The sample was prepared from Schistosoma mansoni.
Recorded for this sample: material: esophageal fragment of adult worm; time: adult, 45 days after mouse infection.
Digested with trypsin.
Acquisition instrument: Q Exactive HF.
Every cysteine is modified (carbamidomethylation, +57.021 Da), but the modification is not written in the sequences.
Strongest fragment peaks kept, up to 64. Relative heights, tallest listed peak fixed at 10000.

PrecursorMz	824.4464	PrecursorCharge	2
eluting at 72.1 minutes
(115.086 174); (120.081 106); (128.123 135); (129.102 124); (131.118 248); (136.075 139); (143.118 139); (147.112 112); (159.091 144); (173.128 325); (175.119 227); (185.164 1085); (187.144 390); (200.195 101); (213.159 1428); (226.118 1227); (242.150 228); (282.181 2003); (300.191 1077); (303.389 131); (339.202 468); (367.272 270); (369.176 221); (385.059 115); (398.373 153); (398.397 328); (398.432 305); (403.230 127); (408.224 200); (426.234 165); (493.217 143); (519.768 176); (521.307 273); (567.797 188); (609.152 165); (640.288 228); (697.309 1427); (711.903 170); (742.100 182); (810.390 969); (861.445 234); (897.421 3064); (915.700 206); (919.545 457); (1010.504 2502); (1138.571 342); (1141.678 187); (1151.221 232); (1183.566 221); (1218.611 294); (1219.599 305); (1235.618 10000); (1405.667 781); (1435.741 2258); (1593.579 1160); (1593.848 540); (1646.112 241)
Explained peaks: y1 at 175.119, y4 at 493.217, y5 at 640.288, y6 at 697.309, y7 at 810.390, y8 at 897.421, y9 at 1010.504, y10 at 1138.571, y11 at 1235.618, y13 at 1435.741, b2 at 213.159, b3 at 300.191, b3-H2O at 282.181, a2 at 185.164, PQ internal at 226.118, QL internal at 242.150, LPQ internal at 339.202, SLPQ internal at 426.234, imm F at 120.081
First choice: LVSLPQLSLGFGCTR - 0.99
Explained intensity: 75%
Bonds covered: 11 of 14
Neutral mass: 1646.878 Da